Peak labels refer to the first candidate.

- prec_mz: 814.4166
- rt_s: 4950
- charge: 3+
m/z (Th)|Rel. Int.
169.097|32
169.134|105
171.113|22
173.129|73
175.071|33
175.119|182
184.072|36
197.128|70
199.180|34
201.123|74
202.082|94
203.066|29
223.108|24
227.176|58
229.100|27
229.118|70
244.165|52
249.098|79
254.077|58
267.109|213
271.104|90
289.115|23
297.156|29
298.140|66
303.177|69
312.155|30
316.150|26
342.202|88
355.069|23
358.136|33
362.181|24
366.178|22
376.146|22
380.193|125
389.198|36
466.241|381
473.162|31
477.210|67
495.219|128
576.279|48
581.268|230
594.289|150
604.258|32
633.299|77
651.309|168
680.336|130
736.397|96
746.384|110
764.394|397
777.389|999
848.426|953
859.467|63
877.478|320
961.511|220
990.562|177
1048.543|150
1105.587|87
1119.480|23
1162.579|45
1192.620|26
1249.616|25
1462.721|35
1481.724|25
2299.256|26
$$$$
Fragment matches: 169.097 -> internal AP, 169.134 -> internal PV-CO, 171.113 -> internal GI, 173.129 -> internal SI-CO, 175.071 -> internal SS, 175.119 -> y1, 184.072 -> internal SN-H2O, 197.128 -> internal PV, 199.180 -> internal II-CO, 201.123 -> internal SI, 202.082 -> internal SN, 203.066 -> internal DS, 227.176 -> internal II, 229.118 -> internal LD, 249.098 -> b2-H2O, 267.109 -> b2, 271.104 -> internal SSN-H2O, 289.115 -> internal SSN, 298.140 -> internal LDS-H2O, 303.177 -> y2, 312.155 -> internal PVD, 316.150 -> internal LDS, 342.202 -> internal ILD, 362.181 -> b3-H2O, 366.178 -> internal HLD, 376.146 -> internal SSNS, 380.193 -> b3, 389.198 -> y6 2+, 466.241 -> y3, 477.210 -> b4-H2O, 495.219 -> b4, 576.279 -> b5-H2O, 581.268 -> y4, 594.289 -> b5, 633.299 -> b6-H2O, 651.309 -> b6, 680.336 -> y5, 736.397 -> a7, 746.384 -> b7-H2O, 764.394 -> b7, 777.389 -> y6, 848.426 -> y7, 859.467 -> b8-H2O, 877.478 -> b8, 961.511 -> y8, 990.562 -> b9, 1048.543 -> y9, 1105.587 -> b10, 1162.579 -> y10, 1192.620 -> b11, 1249.616 -> y11, 1462.721 -> b14-H2O
Potential peptides:
  EHLDVGIILDSSNSIAPVDYQR: 99%
Theoretical neutral mass: 2440.2234 Da
Matched intensity: 95%
Bonds covered: 20 of 21
Order not fixed by the main ion series: E1-H2

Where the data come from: Digestion: trypsin. Acquired on Q Exactive.